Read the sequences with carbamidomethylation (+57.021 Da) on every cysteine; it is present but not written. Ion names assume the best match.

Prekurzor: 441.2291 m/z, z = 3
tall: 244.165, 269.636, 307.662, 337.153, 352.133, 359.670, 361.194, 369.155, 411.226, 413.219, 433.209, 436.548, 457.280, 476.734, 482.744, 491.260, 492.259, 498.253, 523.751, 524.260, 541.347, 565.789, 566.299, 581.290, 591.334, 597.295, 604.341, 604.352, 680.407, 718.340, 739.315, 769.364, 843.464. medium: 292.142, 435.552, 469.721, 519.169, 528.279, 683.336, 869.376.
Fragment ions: 244.165 y2 +PK, 457.280 y4 +VN, 604.341 y5 +F, 523.751 y9²⁺, 597.295 y10²⁺ +F, 718.340 b6, 359.670 b6²⁺, 433.209 b7²⁺ +F, 482.744 b8²⁺ +V, 413.219 y7-NH3²⁺, 435.552 parent-NH3³⁺, 352.133 int. FGM[Oxidation]
Match: KFGM[Oxidation]THFVNPK - very high, 99%
PTMs: oxidation on M4; Elemental formula: C61H92N16O15S; Intensity explained: 39%; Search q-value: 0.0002; Organism: Caulobacter vibrioides; Neutral mass: 1320.665 Da

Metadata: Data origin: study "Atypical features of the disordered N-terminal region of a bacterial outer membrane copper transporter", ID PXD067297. Organism(s): Caulobacter vibrioides NA1000. Experimental condition: strain: NA1000; medium: PYE. Proteolysis was carried out with trypsin. The peptides were measured on timsTOF Pro.